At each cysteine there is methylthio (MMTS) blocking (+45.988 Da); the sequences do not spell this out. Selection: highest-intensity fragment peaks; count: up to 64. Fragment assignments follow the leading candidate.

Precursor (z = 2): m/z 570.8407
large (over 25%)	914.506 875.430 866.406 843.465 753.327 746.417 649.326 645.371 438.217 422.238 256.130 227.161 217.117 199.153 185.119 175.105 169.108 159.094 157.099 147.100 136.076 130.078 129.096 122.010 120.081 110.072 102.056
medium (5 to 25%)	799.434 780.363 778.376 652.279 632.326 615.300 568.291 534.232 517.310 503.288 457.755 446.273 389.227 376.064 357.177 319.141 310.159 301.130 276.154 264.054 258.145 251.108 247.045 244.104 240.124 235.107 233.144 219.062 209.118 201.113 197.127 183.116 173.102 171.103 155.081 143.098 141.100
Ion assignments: 422.24 (y8^2) | 446.27 (y4) | 457.76 (y9^2) | 517.31 (y5) | 645.37 (y6) | 746.42 (y7) | 843.47 (y8) | 914.51 (y9)
Candidate: LLAPTQASLAR
Match confidence: confident
Competing matches: none
Monoisotopic mass: 1139.6663 Da
Intensity explained: 17%
Protein: MAP7 domain containing 3 (MAP7D3, A0A8V0YXG0)
Taxon: Gallus gallus
Stretches of unproven order: S8-R11

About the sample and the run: This sample is of Gallus gallus origin. Experimental condition: strain: specific-pathogen-free White Leghorn; material: spleen; time: 4 days post-infection. Digest: trypsin. Acquisition instrument: Q Exactive.